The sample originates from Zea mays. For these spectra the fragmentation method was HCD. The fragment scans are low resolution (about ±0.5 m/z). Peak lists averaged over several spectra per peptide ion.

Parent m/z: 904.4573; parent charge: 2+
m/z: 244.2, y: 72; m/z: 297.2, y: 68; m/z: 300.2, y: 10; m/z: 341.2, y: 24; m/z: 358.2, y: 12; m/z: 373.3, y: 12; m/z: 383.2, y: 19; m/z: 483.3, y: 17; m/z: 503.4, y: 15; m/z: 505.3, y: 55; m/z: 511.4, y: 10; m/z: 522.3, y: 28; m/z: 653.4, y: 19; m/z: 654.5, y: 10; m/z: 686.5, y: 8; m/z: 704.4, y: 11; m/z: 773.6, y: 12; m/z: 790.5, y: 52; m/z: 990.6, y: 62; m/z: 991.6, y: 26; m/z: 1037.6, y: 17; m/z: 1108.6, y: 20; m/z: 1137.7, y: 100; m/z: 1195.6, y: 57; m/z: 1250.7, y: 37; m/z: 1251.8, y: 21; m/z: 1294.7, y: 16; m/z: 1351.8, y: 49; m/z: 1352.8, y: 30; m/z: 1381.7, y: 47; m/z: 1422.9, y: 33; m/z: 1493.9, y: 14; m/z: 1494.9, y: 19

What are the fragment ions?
{"505.3": "y4", "790.5": "y7 +SVV", "990.6": "y9 +SL", "1137.7": "y10 +F", "1250.7": "y11 +L", "1351.8": "y12 +T", "1422.9": "y13 +A", "1493.9": "y14 +A", "244.2": "b2 +EN", "373.3": "y3-NH3", "686.5": "y6-NH3", "297.2": "b3-H2O", "653.4": "b7-H2O", "358.2": "a4", "991.6": "y9 isotope", "1251.8": "y11 isotope", "1352.8": "y12 isotope"}

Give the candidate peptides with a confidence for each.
{"ENAAATLFSLSVVDENK": 0.99}

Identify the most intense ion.
m/z 1137.7 = y10; the last 10 residues (FSLSVVDENK), charge 1+.

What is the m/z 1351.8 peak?
m/z: 1351.8 | Ion: y12 | Description: the last 12 residues (TLFSLSVVDENK), charge 1+

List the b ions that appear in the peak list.
b2.